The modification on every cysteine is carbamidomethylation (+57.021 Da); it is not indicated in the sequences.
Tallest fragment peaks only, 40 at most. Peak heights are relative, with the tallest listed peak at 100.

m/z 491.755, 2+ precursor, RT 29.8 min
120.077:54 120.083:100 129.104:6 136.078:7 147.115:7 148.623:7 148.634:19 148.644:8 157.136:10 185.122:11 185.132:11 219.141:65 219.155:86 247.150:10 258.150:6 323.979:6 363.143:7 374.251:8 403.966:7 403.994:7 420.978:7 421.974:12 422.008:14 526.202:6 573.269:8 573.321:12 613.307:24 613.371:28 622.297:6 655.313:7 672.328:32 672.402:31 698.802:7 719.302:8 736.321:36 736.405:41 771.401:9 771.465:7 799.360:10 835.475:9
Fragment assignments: [(147.115, "y1 +K"), (374.251, "y3 +VQ"), (247.150, "b2 +FV"), (129.104, "y1-H2O"), (258.150, "y2-NH3"), (219.155, "a2"), (120.083, "Imm-F")]
Top hit: FVNTM(ox)VQK
ID confidence: 90%
Modified residues: oxidation on M5; Chemical formula: C43H71N11O13S; Matched intensity: 29%; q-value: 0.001; Neutral mass: 981.495 Da; Order not fixed by the main ion series: F1-V2, N3-M5, V6-Q7

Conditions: Proteins were cut into peptides with trypsin. For these measurements the instrument was Orbitrap Fusion Lumos.